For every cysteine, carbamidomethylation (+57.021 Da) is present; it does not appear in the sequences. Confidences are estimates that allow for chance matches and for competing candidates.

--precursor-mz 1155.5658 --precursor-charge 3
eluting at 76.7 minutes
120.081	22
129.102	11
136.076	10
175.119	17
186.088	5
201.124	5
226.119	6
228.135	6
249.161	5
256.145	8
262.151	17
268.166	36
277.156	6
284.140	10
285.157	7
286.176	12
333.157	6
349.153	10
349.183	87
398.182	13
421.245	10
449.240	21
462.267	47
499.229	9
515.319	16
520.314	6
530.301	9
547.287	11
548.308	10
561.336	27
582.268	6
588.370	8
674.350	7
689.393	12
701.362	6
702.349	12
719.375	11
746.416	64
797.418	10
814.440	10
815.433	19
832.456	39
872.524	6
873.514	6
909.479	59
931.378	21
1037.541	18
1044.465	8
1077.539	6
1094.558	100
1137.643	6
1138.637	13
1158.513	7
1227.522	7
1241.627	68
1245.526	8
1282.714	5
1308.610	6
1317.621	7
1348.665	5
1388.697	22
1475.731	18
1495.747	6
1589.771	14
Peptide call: ATLYVGNLPWNTTSEDLNSFFGQYGQVISSR - almost certain
Modified residues: none; Molecular formula: C156H230N40O50; Calculated mass: 3463.6684 Da; Error: +2.1 ppm; Explained intensity: 83%; Residues whose order the peaks leave open: A1-L3, G6-N7, P9-L17
Assignments:
120.081  imm F
136.076  imm Y
175.119  y1
186.088  internal GQ
201.124  internal IS
228.135  internal NL
249.161  internal LY-CO
256.145  internal PW-CO
262.151  y2
268.166  b3-H2O
277.156  internal LY
284.140  internal PW
285.157  internal GNL
286.176  b3
333.157  internal FGQ
349.153  internal NSF
349.183  y3
398.182  internal PWN
421.245  a4
449.240  b4
462.267  y4
499.229  internal PWNT
520.314  a5
530.301  b5-H2O
548.308  b5
561.336  y5
689.393  y6
701.362  b7-H2O
702.349  b7-NH3
719.375  b7
746.416  y7
814.440  b8-H2O
815.433  b8-NH3
832.456  b8
909.479  y8
1037.541  y9
1077.539  y10-NH3
1094.558  y10
1241.627  y11
1308.610  y23-NH3^2
1388.697  y12
1475.731  y13
1589.771  y14

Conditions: The protein sample was treated with trypsin for digestion. Precursors were fragmented using HCD; instrument: Orbitrap Exploris 480.